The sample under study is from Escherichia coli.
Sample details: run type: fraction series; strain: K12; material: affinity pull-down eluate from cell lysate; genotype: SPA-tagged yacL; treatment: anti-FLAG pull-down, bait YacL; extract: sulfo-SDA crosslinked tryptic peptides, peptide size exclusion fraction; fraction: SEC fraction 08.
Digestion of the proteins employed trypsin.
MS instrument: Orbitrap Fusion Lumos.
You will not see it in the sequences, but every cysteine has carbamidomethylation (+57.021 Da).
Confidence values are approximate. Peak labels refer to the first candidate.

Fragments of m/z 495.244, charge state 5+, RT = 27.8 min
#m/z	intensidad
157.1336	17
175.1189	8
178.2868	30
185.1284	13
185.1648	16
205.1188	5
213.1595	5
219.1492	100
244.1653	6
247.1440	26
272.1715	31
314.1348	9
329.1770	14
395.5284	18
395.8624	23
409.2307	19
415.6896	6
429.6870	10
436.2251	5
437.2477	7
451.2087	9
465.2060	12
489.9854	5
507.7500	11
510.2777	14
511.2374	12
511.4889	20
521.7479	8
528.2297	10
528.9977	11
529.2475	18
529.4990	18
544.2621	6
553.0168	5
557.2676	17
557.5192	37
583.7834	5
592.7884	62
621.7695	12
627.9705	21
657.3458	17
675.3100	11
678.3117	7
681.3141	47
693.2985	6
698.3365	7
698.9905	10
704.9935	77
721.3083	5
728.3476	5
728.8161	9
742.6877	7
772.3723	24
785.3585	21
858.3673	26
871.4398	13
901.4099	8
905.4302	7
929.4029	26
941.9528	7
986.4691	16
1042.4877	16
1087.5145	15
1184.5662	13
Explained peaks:
ion	m/z
y1	175.1189
y2	272.1715
y3	409.2307
y3++	205.1188
y4	510.2777
y5	657.3458
y5++	329.1770
y6	772.3723
y7	871.4398
y7++	436.2251
y8	986.4691
y9	1087.5145
y9++	544.2621
y10	1184.5662
y10++	592.7884
y10+++	395.5284
y16+++	627.9705
y17+++	681.3141
y18+++	704.9935
y19+++	742.6877
b2	247.1440
y10-H2O++	583.7834
a2	219.1492
int(IA-CO)	157.1336
int(IA)	185.1284
int(VI-CO)	185.1648
int(VI)	213.1595
int(PTD)	314.1348
int(PTDVD)	528.2297
y10+++ isotope	395.8624
Interpretation: FVIACGSRPYHPTDVDFTHPR
Conf.: near certain, 99%
Molecular formula: C111H162N32O31S
Monoisotopic mass: 2471.1804 Da
Matched intensity: 61%
Cleavages seen: 14 of 20
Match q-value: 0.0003
Source protein: Soluble pyridine nucleotide transhydrogenase (sthA, Q8X727)
Precursor neutral mass: 2471.184 Da
Order not fixed by the main ion series: F1-V2, G6-H11